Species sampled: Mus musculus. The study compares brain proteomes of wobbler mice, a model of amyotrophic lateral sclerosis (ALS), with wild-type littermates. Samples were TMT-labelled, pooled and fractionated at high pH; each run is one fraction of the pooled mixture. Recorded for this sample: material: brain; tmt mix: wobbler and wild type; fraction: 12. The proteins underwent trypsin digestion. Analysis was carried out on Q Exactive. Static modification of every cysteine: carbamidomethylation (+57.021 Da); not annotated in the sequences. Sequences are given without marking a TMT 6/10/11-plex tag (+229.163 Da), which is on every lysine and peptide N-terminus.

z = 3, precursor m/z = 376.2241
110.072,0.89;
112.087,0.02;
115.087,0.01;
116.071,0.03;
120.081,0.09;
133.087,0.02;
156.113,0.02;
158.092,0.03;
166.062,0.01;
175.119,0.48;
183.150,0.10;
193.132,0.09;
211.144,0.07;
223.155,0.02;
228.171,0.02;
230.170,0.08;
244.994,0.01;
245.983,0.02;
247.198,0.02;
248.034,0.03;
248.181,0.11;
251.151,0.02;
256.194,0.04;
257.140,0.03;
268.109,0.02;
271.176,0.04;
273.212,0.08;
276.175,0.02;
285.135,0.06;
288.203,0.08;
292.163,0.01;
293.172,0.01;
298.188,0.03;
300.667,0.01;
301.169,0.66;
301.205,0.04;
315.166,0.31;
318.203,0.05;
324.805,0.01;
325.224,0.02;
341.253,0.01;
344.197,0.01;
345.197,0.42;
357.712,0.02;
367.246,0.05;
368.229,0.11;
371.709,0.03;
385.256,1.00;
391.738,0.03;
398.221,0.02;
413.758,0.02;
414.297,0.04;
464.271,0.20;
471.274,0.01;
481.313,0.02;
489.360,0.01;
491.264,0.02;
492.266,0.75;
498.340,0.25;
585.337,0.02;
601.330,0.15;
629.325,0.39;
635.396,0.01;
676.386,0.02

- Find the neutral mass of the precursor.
  1125.650 Da, i.e. (m/z − 1.00728) × 3.

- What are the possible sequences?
  DFHLPLR (confidence 99%)

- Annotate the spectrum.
  110.072	imm H
112.087	imm R-NH3
120.081	imm F
158.092	y1-NH3+
175.119	y1+
183.150	int LP-CO
193.132	y3++
211.144	int LP
223.155	int HL-CO
230.170	intact tag
251.151	int HL
257.140	int FH-CO
271.176	y2-NH3+
285.135	int FH
288.203	y2+
315.166	b3++
318.203	y5++
345.197	b1+
367.246	y3-H2O+
368.229	y3-NH3+
371.709	b4++
385.256	y3+
391.738	y6++
398.221	int FHL
464.271	a2+
481.313	y4-NH3+
492.266	b2+
498.340	y4+
601.330	a3+
629.325	b3+
635.396	y5+

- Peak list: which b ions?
  b1, b2, b3 and b4.

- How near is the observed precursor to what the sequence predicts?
  theoretical_mz=376.2239; error=+0.6 ppm.

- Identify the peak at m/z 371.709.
  Identity of m/z 371.709: b4++ - the first 4 residues (DFHL), charge 2+.

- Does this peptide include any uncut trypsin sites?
  Missed sites: 0.